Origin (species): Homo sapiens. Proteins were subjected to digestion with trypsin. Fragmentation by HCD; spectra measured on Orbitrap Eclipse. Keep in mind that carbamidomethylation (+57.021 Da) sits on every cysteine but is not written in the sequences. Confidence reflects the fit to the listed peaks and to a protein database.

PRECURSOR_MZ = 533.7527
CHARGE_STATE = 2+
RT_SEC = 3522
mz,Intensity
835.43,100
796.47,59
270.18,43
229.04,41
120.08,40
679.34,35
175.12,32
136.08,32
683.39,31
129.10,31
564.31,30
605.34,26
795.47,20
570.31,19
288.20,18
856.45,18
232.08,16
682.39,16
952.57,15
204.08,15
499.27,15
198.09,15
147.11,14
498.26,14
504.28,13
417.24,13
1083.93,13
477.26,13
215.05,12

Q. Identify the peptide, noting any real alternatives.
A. ACGVDFEIR
Confidence: 99%
Alternative assignments: -

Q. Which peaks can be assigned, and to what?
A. 835.43 is y7, 120.08 is immonium F, 679.34 is y5, 175.12 is y1, 564.31 is y4, 288.20 is y2, 232.08 is b2, 204.08 is a2, 417.24 is y3

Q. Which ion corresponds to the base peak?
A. Identity of m/z 835.43: y7 - the last 7 residues (GVDFEIR), charge 1+.

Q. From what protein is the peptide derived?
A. Beta-arrestin-2 (ARRB2, P32121), residues 140 to 148.

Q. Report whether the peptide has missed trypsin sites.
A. No missed cleavages.